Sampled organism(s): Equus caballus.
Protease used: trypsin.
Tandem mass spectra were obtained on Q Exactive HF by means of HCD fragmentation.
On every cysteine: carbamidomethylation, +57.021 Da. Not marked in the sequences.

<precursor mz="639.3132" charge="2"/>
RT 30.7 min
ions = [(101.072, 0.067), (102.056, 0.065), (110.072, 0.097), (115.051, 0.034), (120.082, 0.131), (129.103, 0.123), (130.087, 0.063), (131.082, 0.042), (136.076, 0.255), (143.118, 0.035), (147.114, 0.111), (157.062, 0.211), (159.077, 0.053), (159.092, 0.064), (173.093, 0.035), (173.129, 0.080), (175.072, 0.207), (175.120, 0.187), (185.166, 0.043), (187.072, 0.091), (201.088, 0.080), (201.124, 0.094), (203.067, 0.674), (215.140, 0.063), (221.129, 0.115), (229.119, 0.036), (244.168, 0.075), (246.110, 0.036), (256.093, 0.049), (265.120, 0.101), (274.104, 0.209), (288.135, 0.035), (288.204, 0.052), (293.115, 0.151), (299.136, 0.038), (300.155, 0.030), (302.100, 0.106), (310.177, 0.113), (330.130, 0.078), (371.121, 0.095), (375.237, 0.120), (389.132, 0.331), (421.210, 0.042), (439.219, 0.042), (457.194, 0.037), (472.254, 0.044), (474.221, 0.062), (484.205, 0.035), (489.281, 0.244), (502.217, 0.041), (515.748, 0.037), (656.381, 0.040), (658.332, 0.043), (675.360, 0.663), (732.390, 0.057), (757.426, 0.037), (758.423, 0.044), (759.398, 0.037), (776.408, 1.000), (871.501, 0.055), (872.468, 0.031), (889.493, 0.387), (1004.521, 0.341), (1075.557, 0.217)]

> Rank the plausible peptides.
SDADLTWNSLR
Reliability: 99%

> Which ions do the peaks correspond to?
175.120  y1
288.204  y2
375.237  y3
489.281  y4
675.360  y5
776.408  y6
889.493  y7
1004.521  y8
1075.557  y9
203.067  b2
274.104  b3
389.132  b4
502.217  b5
472.254  y4-NH3
658.332  y5-NH3
872.468  y7-NH3
256.093  b3-H2O
371.121  b4-H2O
484.205  b5-H2O
175.072  a2
246.110  a3
474.221  a5
159.077  int. DA-CO
173.129  int. SL-CO
187.072  int. DA
201.124  int. SL
215.140  int. LT
229.119  int. DL
288.135  int. TW
300.155  int. ADL
302.100  int. DAD
159.092  immonium W

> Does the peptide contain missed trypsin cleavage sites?
None present.

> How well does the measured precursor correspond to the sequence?
The calculated m/z equals 639.3097; accordingly, the error equals +5.5 ppm.